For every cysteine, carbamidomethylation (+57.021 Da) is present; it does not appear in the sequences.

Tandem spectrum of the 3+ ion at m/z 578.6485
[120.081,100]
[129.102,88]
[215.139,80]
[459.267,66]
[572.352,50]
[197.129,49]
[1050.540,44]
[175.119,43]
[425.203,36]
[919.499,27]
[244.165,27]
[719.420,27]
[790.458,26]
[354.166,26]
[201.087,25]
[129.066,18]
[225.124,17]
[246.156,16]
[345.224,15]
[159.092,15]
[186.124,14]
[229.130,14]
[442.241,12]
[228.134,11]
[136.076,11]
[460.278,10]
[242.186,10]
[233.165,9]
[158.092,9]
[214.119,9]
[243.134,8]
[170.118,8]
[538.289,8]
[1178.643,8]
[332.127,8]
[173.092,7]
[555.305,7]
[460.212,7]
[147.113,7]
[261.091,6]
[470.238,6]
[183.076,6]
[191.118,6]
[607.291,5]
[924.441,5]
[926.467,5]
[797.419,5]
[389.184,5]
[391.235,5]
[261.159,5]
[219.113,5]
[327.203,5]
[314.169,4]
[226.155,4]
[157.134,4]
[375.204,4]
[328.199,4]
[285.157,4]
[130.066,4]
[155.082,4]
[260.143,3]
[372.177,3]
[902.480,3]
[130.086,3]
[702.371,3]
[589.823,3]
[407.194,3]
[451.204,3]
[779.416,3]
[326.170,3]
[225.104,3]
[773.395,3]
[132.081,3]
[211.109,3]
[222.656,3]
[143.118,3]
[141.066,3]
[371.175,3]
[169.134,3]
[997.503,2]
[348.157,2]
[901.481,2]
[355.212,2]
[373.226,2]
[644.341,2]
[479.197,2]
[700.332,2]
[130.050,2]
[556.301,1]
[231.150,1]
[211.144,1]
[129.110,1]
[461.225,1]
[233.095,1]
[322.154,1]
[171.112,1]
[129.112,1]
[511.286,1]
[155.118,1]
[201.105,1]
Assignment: EIEALKMEAFLNVAR - 99%
Mods: none; Molecular formula: C77H128N20O23S; Theoretical neutral mass: 1732.9182 Da; Mass error: +3.2 ppm; Taxon: Treponema denticola; Measured neutral mass: 1732.924 Da; Order taken from the database: E1-I2, A4-L5
Peaks accounted for:
mz,ion
175.119,y1
246.156,y2
345.224,y3
459.267,y4
572.352,y5
719.420,y6
790.458,y7
919.499,y8
1050.540,y9
1178.643,y10
589.823,y10++
243.134,b2
372.177,b3
556.301,b5
158.092,y1-NH3
229.130,y2-NH3
328.199,y3-NH3
442.241,y4-NH3
902.480,y8-NH3
225.124,b2-H2O
354.166,b3-H2O
425.203,b4-H2O
538.289,b5-H2O
797.419,b7-H2O
926.467,b8-H2O
997.503,b9-H2O
215.139,a2
143.118,internal VA-CO
171.112,internal VA
173.092,internal EA-CO
183.076,internal EA-H2O
186.124,internal NV-CO
191.118,internal AF-CO
201.087,internal EA
214.119,internal NV
219.113,internal AF
228.134,internal LN
233.095,internal ME-CO
233.165,internal FL-CO
242.186,internal LK
260.143,internal KM
261.091,internal ME
261.159,internal FL
285.157,internal NVA
314.169,internal IEA
327.203,internal LNV
332.127,internal MEA
348.157,internal EAF
371.175,internal KME-H2O
373.226,internal LKM
375.204,internal FLN
389.184,internal KME
479.197,internal MEAF
120.081,immonium F
129.112,immonium R

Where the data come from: The sample derives from Treponema denticola ATCC 35405. Sample details: strain: ATCC 35405. The enzyme used for digestion was trypsin. Acquired on Q Exactive with HCD.